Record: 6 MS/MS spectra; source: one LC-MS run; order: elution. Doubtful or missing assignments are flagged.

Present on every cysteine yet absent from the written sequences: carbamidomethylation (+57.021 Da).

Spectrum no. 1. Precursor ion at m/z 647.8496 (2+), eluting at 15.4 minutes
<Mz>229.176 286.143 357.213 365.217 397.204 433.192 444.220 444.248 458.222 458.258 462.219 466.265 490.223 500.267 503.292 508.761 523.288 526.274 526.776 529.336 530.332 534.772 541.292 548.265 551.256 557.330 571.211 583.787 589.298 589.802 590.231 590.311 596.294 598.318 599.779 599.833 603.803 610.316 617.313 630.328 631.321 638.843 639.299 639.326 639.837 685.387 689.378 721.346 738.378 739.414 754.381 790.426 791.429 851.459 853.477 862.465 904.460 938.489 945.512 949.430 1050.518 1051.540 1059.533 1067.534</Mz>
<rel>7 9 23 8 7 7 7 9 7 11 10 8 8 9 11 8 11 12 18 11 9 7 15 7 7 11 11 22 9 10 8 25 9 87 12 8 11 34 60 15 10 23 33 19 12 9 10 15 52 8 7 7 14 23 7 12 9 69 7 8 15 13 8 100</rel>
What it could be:
1. VKESIQSGTFAK, 99%
Measured neutral mass: 1293.685 Da
Ion assignments: 365.217 -> y(3) | 466.265 -> y(4) | 523.288 -> y(5) | 610.316 -> y(6) | 738.378 -> y(7) | 851.459 -> y(8) | 938.489 -> y(9) | 1067.534 -> y(10) | 598.318 -> y(11)^2+ | 357.213 -> b(3) | 444.248 -> b(4) | 557.330 -> b(5) | 685.387 -> b(6) | 721.346 -> y(7)-NH3 | 1050.518 -> y(10)-NH3 | 589.802 -> y(11)-NH3^2+ | 1059.533 -> b(10)-H2O | 529.336 -> a(5) | 638.843 -> precursor-H2O^2+ | 458.222 -> int ESIQ | 458.258 -> int KESI

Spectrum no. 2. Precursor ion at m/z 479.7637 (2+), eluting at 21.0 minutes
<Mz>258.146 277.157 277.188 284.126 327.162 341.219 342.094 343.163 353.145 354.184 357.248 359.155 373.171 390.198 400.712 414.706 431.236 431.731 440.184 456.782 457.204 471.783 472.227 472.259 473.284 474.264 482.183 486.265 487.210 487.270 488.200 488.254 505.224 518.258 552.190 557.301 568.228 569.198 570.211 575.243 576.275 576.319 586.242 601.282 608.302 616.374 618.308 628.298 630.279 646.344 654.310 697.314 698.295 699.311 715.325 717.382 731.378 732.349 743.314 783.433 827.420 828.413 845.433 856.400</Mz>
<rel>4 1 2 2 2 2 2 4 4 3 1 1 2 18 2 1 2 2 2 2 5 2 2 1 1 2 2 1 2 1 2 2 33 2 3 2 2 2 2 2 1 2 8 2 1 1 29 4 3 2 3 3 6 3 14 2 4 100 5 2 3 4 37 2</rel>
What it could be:
1. IINDNIEK, 90%
Measured neutral mass: 957.513 Da
Ion assignments: 618.308 -> y(5) | 732.349 -> y(6) | 845.433 -> y(7) | 341.219 -> b(3) | 258.146 -> y(2)-H2O | 486.265 -> y(4)-NH3 | 601.282 -> y(5)-NH3 | 715.325 -> y(6)-NH3 | 827.420 -> y(7)-H2O | 828.413 -> y(7)-NH3 | 414.706 -> y(7)-NH3^2+ | 343.163 -> int IND | 457.204 -> int INDN

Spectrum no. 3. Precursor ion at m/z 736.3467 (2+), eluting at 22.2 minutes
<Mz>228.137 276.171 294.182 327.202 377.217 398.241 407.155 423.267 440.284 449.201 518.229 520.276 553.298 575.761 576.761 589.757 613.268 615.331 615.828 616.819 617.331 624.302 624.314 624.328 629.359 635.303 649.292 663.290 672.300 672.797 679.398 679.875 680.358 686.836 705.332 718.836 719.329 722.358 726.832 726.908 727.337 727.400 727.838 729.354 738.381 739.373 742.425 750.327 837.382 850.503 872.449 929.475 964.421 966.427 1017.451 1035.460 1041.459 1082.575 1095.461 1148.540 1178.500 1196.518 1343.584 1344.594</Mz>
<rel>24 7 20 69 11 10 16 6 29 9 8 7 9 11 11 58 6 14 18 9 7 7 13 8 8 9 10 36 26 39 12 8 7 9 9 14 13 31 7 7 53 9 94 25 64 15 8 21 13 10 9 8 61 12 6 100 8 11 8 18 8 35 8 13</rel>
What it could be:
1. KFTEEDGSFHFK, 99%
Measured neutral mass: 1470.679 Da
Ion assignments: 294.182 -> y(2) | 722.358 -> y(6) | 837.382 -> y(7) | 966.427 -> y(8) | 1095.461 -> y(9) | 1196.518 -> y(10) | 1343.584 -> y(11) | 672.300 -> y(11)^2+ | 276.171 -> b(2) | 377.217 -> b(3) | 635.303 -> b(5) | 750.327 -> b(6) | 1041.459 -> b(9) | 1178.500 -> b(10) | 589.757 -> b(10)^2+ | 663.290 -> b(11)^2+ | 705.332 -> y(6)-NH3 | 727.337 -> precursor-H2O^2+ | 727.838 -> precursor-NH3^2+ | 407.155 -> int DGSF | 672.797 -> y(11)^2+ M+1 | 1344.594 -> y(11) M+1

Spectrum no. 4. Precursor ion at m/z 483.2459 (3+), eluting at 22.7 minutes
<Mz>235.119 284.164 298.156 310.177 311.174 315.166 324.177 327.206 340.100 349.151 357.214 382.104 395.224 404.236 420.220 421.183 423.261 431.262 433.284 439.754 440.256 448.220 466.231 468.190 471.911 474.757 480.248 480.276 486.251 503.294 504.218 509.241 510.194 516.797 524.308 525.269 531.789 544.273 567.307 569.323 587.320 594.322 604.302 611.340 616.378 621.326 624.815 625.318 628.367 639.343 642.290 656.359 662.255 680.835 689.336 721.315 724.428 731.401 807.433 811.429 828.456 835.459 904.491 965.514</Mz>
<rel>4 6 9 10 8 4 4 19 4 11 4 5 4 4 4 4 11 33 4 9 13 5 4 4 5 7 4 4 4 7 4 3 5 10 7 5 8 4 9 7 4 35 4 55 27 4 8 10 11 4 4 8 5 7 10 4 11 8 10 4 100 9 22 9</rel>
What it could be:
1. NDWKPNVYGQVK, 90%
Measured neutral mass: 1446.716 Da
Ion assignments: 431.262 -> y(4) | 594.322 -> y(5) | 807.433 -> y(7) | 904.491 -> y(8) | 516.797 -> y(9)^2+ | 509.241 -> b(8)^2+ | 357.214 -> y(3)-NH3

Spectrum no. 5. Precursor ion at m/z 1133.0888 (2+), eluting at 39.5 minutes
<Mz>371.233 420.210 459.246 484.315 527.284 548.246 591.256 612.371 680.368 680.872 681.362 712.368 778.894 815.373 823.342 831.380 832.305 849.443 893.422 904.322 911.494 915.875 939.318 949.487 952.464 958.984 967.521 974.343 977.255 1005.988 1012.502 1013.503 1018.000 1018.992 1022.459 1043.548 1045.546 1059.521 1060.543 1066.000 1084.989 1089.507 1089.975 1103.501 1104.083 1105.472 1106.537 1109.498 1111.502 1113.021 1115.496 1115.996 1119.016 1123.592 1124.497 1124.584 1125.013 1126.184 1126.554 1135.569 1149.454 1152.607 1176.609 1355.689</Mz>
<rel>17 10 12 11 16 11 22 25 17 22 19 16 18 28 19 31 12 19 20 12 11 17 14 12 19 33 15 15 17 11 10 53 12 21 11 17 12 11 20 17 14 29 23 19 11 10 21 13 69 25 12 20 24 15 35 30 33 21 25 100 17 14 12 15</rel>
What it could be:
1. LKELQANNPDVSYLFLSADK, 60%
2. LKELQANNPDVSYLFISADK, 30%
Measured neutral mass: 2264.163 Da
Ion assignments under the best match: 420.210 -> y(4) | 680.368 -> y(6) | 1043.548 -> y(9) | 1012.502 -> y(18)^2+ | 371.233 -> b(3) | 484.315 -> b(4) | 612.371 -> b(5) | 911.494 -> b(8) | 1123.592 -> b(10) | 1106.537 -> b(10)-NH3 | 1124.584 -> precursor-NH3^2+

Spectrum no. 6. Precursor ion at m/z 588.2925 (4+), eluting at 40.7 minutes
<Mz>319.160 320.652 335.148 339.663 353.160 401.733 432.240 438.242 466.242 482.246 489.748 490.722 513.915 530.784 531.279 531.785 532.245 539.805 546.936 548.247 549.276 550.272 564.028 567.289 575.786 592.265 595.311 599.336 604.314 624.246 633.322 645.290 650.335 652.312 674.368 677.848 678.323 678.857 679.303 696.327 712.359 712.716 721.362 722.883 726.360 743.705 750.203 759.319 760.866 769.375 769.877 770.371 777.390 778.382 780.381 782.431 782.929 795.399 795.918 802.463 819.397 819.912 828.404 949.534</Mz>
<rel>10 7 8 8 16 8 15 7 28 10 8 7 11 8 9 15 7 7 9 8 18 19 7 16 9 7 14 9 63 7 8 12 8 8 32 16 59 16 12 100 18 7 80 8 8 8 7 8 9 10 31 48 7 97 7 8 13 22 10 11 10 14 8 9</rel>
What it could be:
1. NTHITEVNSFEEFKEVLEGK, 99%
Measured neutral mass: 2349.141 Da
Ion assignments: 674.368 -> y(6) | 802.463 -> y(7) | 401.733 -> y(7)^2+ | 949.534 -> y(8) | 604.314 -> y(10)^2+ | 677.848 -> y(11)^2+ | 721.362 -> y(12)^2+ | 778.382 -> y(13)^2+ | 712.359 -> y(18)^3+ | 353.160 -> b(3) | 466.242 -> b(4) | 567.289 -> b(5) | 696.327 -> b(6) | 795.399 -> b(7) | 530.784 -> y(9)-H2O^2+ | 531.279 -> y(9)-NH3^2+ | 595.311 -> y(10)-H2O^2+ | 769.375 -> y(13)-H2O^2+ | 769.877 -> y(13)-NH3^2+ | 819.397 -> y(14)-NH3^2+ | 335.148 -> b(3)-H2O | 549.276 -> b(5)-H2O | 678.323 -> b(6)-H2O | 679.303 -> b(6)-NH3 | 339.663 -> b(6)-H2O^2+ | 777.390 -> b(7)-H2O | 438.242 -> a(4) | 770.371 -> y(13)-NH3^2+ M+1

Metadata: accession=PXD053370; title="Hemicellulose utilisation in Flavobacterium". The sample comes from Flavobacterium sp. F52. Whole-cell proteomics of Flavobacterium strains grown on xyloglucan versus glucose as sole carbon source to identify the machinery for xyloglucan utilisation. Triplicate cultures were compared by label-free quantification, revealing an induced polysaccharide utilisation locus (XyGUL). Experimental condition: material: whole cells; medium: minimal A medium with glucose. Cleavage enzyme: trypsin. Spectra were acquired on Orbitrap Fusion.